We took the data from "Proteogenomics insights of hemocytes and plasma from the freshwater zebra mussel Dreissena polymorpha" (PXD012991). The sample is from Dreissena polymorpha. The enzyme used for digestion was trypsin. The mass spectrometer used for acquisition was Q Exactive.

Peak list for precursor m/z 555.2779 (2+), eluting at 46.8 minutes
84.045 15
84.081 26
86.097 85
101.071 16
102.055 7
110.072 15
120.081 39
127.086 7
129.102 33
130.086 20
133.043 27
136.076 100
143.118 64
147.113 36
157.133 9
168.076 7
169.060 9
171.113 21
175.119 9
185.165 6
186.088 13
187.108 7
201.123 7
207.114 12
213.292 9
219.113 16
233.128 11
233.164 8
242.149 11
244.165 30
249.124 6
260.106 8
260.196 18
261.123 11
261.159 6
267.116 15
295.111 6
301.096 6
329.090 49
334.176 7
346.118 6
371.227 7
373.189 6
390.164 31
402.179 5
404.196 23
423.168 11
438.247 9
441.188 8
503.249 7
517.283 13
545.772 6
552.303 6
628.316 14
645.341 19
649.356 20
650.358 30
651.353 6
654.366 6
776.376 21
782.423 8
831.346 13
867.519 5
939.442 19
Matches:
- AVYMQLC(+57.02)PK [secure]
PTMs: carbamidomethylation on C7
Calculated monoisotopic mass: 1108.5409 Da
Precursor mass error: +0.3 ppm
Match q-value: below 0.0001
Protein match: Uncharacterized protein (DPMN_060103, A0A9D4HFJ8)
Protein positions: 119-127
Protein's organism: Dreissena polymorpha
Observed mass: 1108.541 Da
Order taken from the database: A1-V2
What each peak is: y1 (147.113); y2 (244.165); y3 (404.196); y4 (517.283); y5 (645.341); y6 (776.376); y7 (939.442); b2 (171.113); b3 (334.176); y1-H2O (129.102); y1-NH3 (130.086); y5-NH3 (628.316); a2 (143.118); internal QL (242.149); internal MQ (260.106); internal YM-CO (267.116); internal YM (295.111); internal MQL (373.189); internal QLC(+57.02) (402.179); internal YMQ (423.168); imm(Q-NH3) (84.045); imm(K-NH3) (84.081); imm(L/I) (86.097); imm(Q) (101.071); imm(C(cam)) (133.043); imm(Y) (136.076)